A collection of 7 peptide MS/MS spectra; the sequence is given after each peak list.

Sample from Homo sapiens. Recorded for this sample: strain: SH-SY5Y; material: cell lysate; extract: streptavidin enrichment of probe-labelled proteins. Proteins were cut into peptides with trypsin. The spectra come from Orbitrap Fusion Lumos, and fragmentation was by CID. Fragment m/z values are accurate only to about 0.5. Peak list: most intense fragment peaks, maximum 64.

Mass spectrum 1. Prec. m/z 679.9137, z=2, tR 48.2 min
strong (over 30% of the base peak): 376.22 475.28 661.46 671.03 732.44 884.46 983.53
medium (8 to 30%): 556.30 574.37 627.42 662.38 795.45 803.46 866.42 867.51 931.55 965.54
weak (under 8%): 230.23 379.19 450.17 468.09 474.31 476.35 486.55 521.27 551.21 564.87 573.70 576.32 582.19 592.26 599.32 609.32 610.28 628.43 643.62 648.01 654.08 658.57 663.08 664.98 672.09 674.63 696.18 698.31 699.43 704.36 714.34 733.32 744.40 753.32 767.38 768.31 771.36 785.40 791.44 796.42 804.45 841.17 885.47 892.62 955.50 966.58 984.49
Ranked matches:
1. VLSQQAASVVK[TMT6plex]	almost certain, 99%
PTMs: a TMT 6/10/11-plex tag on K11
Calculated monoisotopic mass: 1357.8132 Da
From protein: Adenylosuccinate lyase (ADSL, P30566)
Position in protein: 405-415
Measured neutral mass: 1357.813 Da
Stretches of unproven order: V1-Q4
Annotation:
m/z 376.22: y1
m/z 475.28: y2
m/z 476.35: y2 isotope
m/z 556.30: b5
m/z 574.37: y3
m/z 599.32: a6
m/z 609.32: b6-H2O
m/z 627.42: b6
m/z 628.43: b6 isotope
m/z 661.46: y4
m/z 662.38: y4 isotope
m/z 671.03: p-H2O++
m/z 698.31: b7
m/z 699.43: b7 isotope
m/z 714.34: y5-H2O
m/z 732.44: y5
m/z 733.32: y5 isotope
m/z 767.38: b8-H2O
m/z 785.40: b8
m/z 803.46: y6
m/z 804.45: y6 isotope
m/z 866.42: b9-H2O
m/z 867.51: b9-H2O isotope
m/z 884.46: b9
m/z 885.47: b9 isotope
m/z 931.55: y7
m/z 955.50: a10
m/z 965.54: b10-H2O
m/z 983.53: b10
m/z 984.49: b10 isotope

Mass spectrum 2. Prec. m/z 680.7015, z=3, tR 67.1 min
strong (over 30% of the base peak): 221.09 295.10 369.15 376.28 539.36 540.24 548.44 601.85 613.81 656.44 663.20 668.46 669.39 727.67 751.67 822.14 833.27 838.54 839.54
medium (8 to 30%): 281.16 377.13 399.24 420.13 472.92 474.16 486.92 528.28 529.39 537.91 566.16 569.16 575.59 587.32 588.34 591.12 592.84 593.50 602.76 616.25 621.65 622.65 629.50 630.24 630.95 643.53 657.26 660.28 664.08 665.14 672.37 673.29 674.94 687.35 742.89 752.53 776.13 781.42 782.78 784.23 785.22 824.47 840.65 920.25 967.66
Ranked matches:
1. SEEQLK[TMT6plex]EEGIEYK[TMT6plex]	almost certain, 99%
PTMs: a TMT 6/10/11-plex tag on K6 and a TMT 6/10/11-plex tag on K13
Calculated monoisotopic mass: 2039.0828 Da
From protein: Dihydrolipoyl dehydrogenase, mitochondrial (DLD, P09622)
Position in protein: 405-417
Measured neutral mass: 2039.083 Da
Stretches of unproven order: S1-Q4
Annotation:
m/z 376.28: y1
m/z 377.13: y1 isotope
m/z 472.92: b6++
m/z 528.28: b7-H2O++
m/z 539.36: y2
m/z 587.32: b5
m/z 592.84: b8-H2O++
m/z 601.85: b8++
m/z 630.24: b9++
m/z 668.46: y3
m/z 674.94: p-H2O+++
m/z 687.35: b10++
m/z 727.67: y8++
m/z 751.67: b11++
m/z 781.42: y4
m/z 784.23: y9++
m/z 833.27: b12++
m/z 838.54: y5
m/z 967.66: y6

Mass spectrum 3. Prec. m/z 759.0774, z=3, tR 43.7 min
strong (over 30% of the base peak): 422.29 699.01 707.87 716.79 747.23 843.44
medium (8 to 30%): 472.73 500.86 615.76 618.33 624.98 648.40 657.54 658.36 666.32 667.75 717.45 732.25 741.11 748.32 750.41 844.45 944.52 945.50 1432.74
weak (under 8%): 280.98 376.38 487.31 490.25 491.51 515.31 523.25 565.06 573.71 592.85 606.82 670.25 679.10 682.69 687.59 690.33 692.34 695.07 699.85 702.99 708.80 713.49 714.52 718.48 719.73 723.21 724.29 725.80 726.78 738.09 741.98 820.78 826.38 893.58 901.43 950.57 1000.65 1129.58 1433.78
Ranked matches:
1. EK[TMT6plex]DEVAVETTTPQQNK[TMT6plex]	almost certain, 99%
PTMs: a TMT 6/10/11-plex tag on K2 and a TMT 6/10/11-plex tag on K16
Calculated monoisotopic mass: 2274.2109 Da
From protein: CBP80/20-dependent translation initiation factor (CTIF, O43310)
Position in protein: 356-371
Measured neutral mass: 2274.210 Da
Stretches of unproven order: E1-K2, D3-A6, P12-Q13
Annotation:
m/z 376.38: y1
m/z 422.29: y5++
m/z 472.73: y6++
m/z 487.31: b2
m/z 490.25: y2
m/z 500.86: b7++
m/z 523.25: y7++
m/z 573.71: y8++
m/z 606.82: b9-H2O++
m/z 615.76: b9++
m/z 618.33: y3
m/z 657.54: b10-H2O++
m/z 666.32: b10++
m/z 707.87: b11-H2O++
m/z 716.79: b11++
m/z 826.38: y5-NH3
m/z 843.44: y5
m/z 844.45: y5 isotope
m/z 893.58: b14++
m/z 901.43: b6
m/z 944.52: y6
m/z 945.50: y6 isotope
m/z 950.57: b15++
m/z 1000.65: b7
m/z 1129.58: b8
m/z 1432.74: b11
m/z 1433.78: b11 isotope

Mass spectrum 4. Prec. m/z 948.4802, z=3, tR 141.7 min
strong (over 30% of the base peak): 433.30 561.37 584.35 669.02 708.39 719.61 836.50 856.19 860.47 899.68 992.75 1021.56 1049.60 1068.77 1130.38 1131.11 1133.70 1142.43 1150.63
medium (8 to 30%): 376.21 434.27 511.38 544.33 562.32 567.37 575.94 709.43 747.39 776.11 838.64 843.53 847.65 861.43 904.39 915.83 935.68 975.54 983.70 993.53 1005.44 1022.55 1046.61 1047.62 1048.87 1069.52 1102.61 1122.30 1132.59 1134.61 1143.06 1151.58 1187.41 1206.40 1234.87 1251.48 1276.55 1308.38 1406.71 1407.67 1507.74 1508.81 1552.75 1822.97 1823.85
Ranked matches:
1. TQLGAIYIDASC[Carbamidomethyl]LTWEGQQFQGK[TMT6plex]	almost certain, 99%
PTMs: carbamidomethylation on C12 and a TMT 6/10/11-plex tag on K23
Calculated monoisotopic mass: 2842.4163 Da
From protein: Nuclear transport factor 2 (NUTF2, P61970)
Position in protein: 27-49
Measured neutral mass: 2842.419 Da
Stretches of unproven order: T1-L3, G4-A5, G17-Q18
Annotation:
m/z 376.21: y1
m/z 433.30: y2
m/z 434.27: y2 isotope
m/z 511.38: y7++
m/z 544.33: y3-NH3
m/z 561.37: y3
m/z 562.32: y3 isotope
m/z 567.37: b6-NH3 or b11++
m/z 575.94: y8++
m/z 584.35: b6
m/z 669.02: y9++
m/z 708.39: y4
m/z 709.43: y4 isotope
m/z 719.61: y10++
m/z 747.39: b7
m/z 776.11: y11++
m/z 836.50: y5
m/z 838.64: b15-H2O++
m/z 843.53: b8-NH3
m/z 847.65: b15++
m/z 856.19: y12++
m/z 860.47: b8
m/z 861.43: b8 isotope
m/z 899.68: y13++
m/z 975.54: b9
m/z 983.70: y15-H2O++
m/z 992.75: y15++
m/z 1021.56: y7
m/z 1022.55: y7 isotope
m/z 1046.61: b10
m/z 1047.62: b10 isotope
m/z 1048.87: y16++
m/z 1068.77: b19++
m/z 1130.38: y17++
m/z 1132.59: y8-H2O
m/z 1142.43: b20++
m/z 1150.63: y8
m/z 1151.58: y8 isotope
m/z 1187.41: y18++
m/z 1206.40: b21++
m/z 1234.87: b22++
m/z 1251.48: y20++
m/z 1276.55: b12-NH3
m/z 1406.71: b13
m/z 1407.67: b13 isotope
m/z 1507.74: b14
m/z 1508.81: b14 isotope
m/z 1822.97: b16
m/z 1823.85: b16 isotope

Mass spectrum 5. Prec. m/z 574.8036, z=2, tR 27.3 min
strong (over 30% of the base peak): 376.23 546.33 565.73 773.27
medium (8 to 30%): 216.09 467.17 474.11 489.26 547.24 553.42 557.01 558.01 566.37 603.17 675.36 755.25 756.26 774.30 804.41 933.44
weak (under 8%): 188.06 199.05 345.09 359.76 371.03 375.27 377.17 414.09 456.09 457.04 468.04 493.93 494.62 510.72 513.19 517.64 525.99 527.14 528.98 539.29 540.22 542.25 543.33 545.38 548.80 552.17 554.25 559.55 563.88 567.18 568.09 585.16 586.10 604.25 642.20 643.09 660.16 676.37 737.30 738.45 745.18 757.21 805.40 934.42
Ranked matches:
1. NTEEEGLK[TMT6plex]	almost certain, 99%
PTMs: a TMT 6/10/11-plex tag on K8
Calculated monoisotopic mass: 1147.5924 Da
From protein: Bcl-2-associated transcription factor 1 (BCLAF1, Q9NYF8)
Position in protein: 430-437
Measured neutral mass: 1147.593 Da
Stretches of unproven order: N1-T2
Annotation:
m/z 188.06: a2
m/z 199.05: b2-NH3
m/z 216.09: b2
m/z 345.09: b3
m/z 376.23: y1
m/z 377.17: y1 isotope
m/z 456.09: b4-H2O
m/z 467.17: y6++
m/z 474.11: b4
m/z 489.26: y2
m/z 546.33: y3
m/z 547.24: y3 isotope
m/z 565.73: p-H2O++
m/z 585.16: b5-H2O
m/z 603.17: b5
m/z 604.25: b5 isotope
m/z 642.20: b6-H2O
m/z 660.16: b6
m/z 675.36: y4
m/z 676.37: y4 isotope
m/z 755.25: b7-H2O
m/z 756.26: b7-NH3
m/z 757.21: b7-NH3 isotope
m/z 773.27: b7
m/z 774.30: b7 isotope
m/z 804.41: y5
m/z 805.40: y5 isotope
m/z 933.44: y6
m/z 934.42: y6 isotope

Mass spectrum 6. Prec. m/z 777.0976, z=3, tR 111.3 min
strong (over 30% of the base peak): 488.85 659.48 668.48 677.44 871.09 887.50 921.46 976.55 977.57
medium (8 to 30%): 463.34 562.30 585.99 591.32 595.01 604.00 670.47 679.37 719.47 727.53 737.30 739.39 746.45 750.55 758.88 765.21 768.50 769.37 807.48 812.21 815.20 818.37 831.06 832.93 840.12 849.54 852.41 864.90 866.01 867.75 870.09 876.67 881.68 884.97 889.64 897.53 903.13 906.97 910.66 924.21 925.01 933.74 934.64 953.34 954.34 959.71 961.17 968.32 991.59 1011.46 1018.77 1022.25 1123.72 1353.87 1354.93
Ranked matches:
1. K[TMT6plex]LPVGFTFSFPC[Carbamidomethyl]QQSK[TMT6plex]	highly likely, 90%
2. [TMT6plex]-KLPVGFTFSFPC[Carbamidomethyl]QQSK[TMT6plex]	less likely, 5%
The fragments leave the site open.
PTMs: a TMT 6/10/11-plex tag on K1, carbamidomethylation on C12 and a TMT 6/10/11-plex tag on K16
Calculated monoisotopic mass: 2328.2706 Da
From protein: Hexokinase-1 (HK1, P19367)
Position in protein: 147-162
Measured neutral mass: 2328.271 Da
Stretches of unproven order: K1-P3, V4-T7, F8-S9, P11-C12, S15-K16
Annotation, assuming the first:
m/z 463.34: y2
m/z 488.85: y6++
m/z 591.32: y3
m/z 604.00: b9++
m/z 668.48: b10-H2O++
m/z 677.44: b10++
m/z 679.37: y9++
m/z 719.47: y4
m/z 870.09: b13++
m/z 881.68: y13++
m/z 976.55: y6
m/z 1123.72: y7
m/z 1353.87: b10
m/z 1354.93: b10 isotope

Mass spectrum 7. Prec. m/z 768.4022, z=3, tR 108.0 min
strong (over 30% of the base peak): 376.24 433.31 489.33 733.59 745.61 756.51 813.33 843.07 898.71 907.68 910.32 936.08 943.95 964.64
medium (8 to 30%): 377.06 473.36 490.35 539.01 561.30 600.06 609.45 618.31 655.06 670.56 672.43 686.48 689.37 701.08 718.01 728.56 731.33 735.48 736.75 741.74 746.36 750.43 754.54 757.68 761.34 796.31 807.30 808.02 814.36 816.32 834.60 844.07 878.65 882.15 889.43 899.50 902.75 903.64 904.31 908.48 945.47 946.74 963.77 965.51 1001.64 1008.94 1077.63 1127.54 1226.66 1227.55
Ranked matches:
1. EGTQEEAASTLLLAEAQQGK[TMT6plex]	highly likely, 90%
PTMs: a TMT 6/10/11-plex tag on K20
Calculated monoisotopic mass: 2302.1855 Da
From protein: GH3 domain-containing protein (GHDC, Q8N2G8)
Position in protein: 328-347
Measured neutral mass: 2302.185 Da
Stretches of unproven order: E1-T3, Q4-A8, T10-A14, E15-A16
Annotation:
m/z 376.24: y1
m/z 377.06: y1 isotope
m/z 433.31: y2
m/z 561.30: y3
m/z 672.43: b13++ or y4-NH3
m/z 689.37: y4
m/z 701.08: y11++
m/z 808.02: b16++
m/z 816.32: b8
m/z 889.43: y6
m/z 936.08: b18++
m/z 964.64: b19++
m/z 1008.94: y17++